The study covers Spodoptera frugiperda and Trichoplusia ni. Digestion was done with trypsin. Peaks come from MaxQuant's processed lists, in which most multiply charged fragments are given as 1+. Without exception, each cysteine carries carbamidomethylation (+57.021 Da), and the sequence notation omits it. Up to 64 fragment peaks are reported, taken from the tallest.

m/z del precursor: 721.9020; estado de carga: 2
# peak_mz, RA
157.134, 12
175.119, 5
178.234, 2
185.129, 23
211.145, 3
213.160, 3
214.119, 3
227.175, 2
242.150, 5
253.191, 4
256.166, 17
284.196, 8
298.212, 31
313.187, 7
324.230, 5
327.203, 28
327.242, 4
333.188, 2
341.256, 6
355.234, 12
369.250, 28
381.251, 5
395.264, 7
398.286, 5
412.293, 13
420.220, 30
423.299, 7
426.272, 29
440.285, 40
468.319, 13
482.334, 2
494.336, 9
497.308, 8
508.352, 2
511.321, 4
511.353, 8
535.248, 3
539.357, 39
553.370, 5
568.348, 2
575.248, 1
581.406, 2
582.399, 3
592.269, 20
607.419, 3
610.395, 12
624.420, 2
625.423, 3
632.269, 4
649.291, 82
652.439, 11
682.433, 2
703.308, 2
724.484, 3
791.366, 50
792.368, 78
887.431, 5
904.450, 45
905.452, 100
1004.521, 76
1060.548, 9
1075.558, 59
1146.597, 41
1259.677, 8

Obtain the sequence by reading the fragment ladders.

The precursor, m/z 721.9020 with charge state 2+, has neutral mass 1441.789 Da.

The y ladder begins at 19.018 (water plus a proton) and is read from the C-terminus:
y1 175.119: +156.101 = R
y3 333.188: +158.069 = a mass that would fit A + S, or G + T
y4 420.220: +87.032 = S
y5 535.248: +115.028 = D
y6 592.269: +57.021 = G
y7 649.291: +57.022 = G
y9 791.366: +142.075 = a gap consistent with A + A
y10 904.450: +113.084 = L/I
Spacing between the final y ion and MH+: 538.35 = a stretch of undetermined residues

The b-ion series, read from the N-terminus, with a start of 1.007 (one proton):
b2 185.129: +184.122 = a mass that would fit A + L/I
b3 298.212: +113.083 = L/I
b4 369.250: +71.038 = A
b5 440.285: +71.035 = A
b6 539.357: +99.072 = V
b7 652.439: +113.082 = L/I

Sequence with mass gaps: <gap 184.122>LAAVL<gap 142.075>GGDS<gap 158.069>R. Any L could be I.

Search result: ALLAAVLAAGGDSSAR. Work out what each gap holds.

Gap 184.122 -> AL (184.121)
Gap 142.075 -> AA (142.074)
Gap 158.069 -> SA (158.069)
Total: 1441.789 Da calculated, 1441.789 Da from the precursor.

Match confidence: 0.99
Ion assignments:
ion	m/z
a2	157.134
y1	175.119
b2	185.129
int(VL)	213.160
int(LL)	227.175
int(AAV)	242.150
int(LAA)	256.166
int(AVL)	284.196
b3	298.212
int(LAAG)	313.187
y3	333.188
a4	341.256
int(LAAV)	355.234
b4	369.250
a5	412.293
y4	420.220
b5	440.285
y5	535.248
b6	539.357
y6-NH3	575.248
y6	592.269
y7-NH3	632.269
y7	649.291
b7	652.439
y8-NH3	703.308
y9	791.366
y10-NH3	887.431
y10	904.450